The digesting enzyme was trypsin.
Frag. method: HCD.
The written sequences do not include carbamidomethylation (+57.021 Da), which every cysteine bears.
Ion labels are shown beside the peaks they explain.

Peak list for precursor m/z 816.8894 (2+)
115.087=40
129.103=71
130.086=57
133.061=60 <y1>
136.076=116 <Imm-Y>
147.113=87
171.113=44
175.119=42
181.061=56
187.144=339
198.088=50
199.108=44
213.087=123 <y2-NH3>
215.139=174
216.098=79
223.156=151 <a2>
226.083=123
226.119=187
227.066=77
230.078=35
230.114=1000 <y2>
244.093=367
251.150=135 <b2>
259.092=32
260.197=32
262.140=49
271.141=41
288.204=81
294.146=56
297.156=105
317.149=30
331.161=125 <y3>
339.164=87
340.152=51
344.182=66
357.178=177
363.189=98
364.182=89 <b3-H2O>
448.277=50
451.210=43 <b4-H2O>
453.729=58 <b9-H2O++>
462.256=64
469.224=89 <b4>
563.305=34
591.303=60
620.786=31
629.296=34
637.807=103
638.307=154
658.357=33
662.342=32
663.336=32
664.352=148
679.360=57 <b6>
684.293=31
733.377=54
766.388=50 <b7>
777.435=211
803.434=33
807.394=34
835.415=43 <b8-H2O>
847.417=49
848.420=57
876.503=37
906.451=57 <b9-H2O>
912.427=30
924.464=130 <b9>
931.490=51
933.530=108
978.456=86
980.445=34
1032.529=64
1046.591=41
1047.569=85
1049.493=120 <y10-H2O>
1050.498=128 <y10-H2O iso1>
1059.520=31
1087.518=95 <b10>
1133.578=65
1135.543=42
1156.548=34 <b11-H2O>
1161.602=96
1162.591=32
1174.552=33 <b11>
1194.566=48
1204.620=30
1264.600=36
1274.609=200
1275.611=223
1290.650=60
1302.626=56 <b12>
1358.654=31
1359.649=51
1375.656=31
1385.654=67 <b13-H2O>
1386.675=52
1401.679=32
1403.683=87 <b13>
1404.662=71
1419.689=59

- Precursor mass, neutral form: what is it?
  Evaluating 2 × (m/z − 1.00728) gives 1631.764 Da.

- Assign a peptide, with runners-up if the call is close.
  {"HIMSPISSAYSQTPN": "99%"}

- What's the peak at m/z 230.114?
  m/z 230.114 is y2: the last 2 residues (PN), charge 1+.

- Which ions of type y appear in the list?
  y1, y2 and y3.